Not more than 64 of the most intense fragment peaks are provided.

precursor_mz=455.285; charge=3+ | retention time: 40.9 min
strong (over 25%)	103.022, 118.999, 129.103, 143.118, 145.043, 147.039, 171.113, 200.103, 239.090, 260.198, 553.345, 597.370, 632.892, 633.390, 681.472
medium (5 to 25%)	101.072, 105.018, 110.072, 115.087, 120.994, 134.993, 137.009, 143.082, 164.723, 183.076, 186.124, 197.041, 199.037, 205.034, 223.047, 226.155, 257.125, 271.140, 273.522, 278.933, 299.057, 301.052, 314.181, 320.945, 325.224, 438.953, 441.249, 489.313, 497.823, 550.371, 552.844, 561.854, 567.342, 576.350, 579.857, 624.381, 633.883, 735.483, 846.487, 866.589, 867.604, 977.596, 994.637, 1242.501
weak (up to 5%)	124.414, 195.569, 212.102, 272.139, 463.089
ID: VAAQQGKPKPVKL
Confidence in the match: firm, 99%
Theoretical neutral mass: 1362.8347 Da
Intensity explained: 40%
Protein: 60S ribosomal protein L29 (Dvir\GJ19967, B4LMF9)
Protein positions: 64-76
Species: Drosophila virilis
Measured neutral mass: 1362.833 Da
Order taken from the database: G6-K7, P8-V11, K12-L13
Fragment ions: 260.198 = y2; 681.472 = y6; 866.589 = y8; 994.637 = y9; 497.823 = y9^2+; 561.854 = y10^2+; 597.370 = y11^2+; 632.892 = y12^2+; 171.113 = b2; 977.596 = y9-NH3; 489.313 = y9-NH3^2+; 553.345 = y10-NH3^2+; 624.381 = y12-NH3^2+; 143.118 = a2; 271.140 = internal AAQ; 314.181 = internal QGK; 325.224 = internal KPV; 550.371 = internal PKPVK; 101.072 = imm(Q); 633.390 = y12^2+ isotope

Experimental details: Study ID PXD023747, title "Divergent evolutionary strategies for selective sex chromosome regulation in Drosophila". Taxonomy: Drosophila virilis. Recorded for this sample: treatment: FLAG pull-down of MSL2vir-FLAG; extract: anti-FLAG affinity purification, on-bead tryptic digest. The enzyme used for digestion was trypsin. How were the spectra acquired? On Q Exactive HF, using HCD.